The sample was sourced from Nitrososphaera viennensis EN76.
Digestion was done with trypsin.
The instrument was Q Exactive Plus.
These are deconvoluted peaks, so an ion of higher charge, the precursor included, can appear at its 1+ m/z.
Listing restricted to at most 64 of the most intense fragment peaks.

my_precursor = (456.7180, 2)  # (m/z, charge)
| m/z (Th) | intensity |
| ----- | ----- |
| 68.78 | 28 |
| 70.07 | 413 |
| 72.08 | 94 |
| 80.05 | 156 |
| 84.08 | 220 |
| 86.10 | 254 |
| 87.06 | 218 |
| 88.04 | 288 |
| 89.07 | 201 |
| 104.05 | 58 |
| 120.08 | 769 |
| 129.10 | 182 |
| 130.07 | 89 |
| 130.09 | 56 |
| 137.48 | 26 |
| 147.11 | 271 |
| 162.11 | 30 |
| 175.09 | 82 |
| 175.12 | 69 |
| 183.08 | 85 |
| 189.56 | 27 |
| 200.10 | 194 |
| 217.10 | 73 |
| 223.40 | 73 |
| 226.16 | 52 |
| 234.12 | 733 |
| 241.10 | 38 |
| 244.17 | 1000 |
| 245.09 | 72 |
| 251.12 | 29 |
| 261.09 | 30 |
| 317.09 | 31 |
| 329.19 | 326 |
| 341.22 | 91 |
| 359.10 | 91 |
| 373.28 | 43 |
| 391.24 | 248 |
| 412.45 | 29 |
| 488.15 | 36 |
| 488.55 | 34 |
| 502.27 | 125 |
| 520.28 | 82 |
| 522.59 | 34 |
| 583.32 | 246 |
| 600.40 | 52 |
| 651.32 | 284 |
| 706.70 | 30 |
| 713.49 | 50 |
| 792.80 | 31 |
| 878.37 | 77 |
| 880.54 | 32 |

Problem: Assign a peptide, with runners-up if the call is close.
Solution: NFMEFPK
Conf.: 99%

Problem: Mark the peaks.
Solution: 70.07 -> imm P, 84.08 -> imm K-NH3, 87.06 -> a1, 104.05 -> imm M, 120.08 -> imm F, 129.10 -> y1-H2O, 130.09 -> y1-NH3, 147.11 -> y1, 226.16 -> y2-H2O, 234.12 -> a2, 244.17 -> y2, 245.09 -> b2-NH3, 261.09 -> internal ME, 391.24 -> y3, 502.27 -> y4-H2O, 520.28 -> y4, 651.32 -> y5

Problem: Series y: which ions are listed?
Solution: y1, y2, y3, y4 and y5.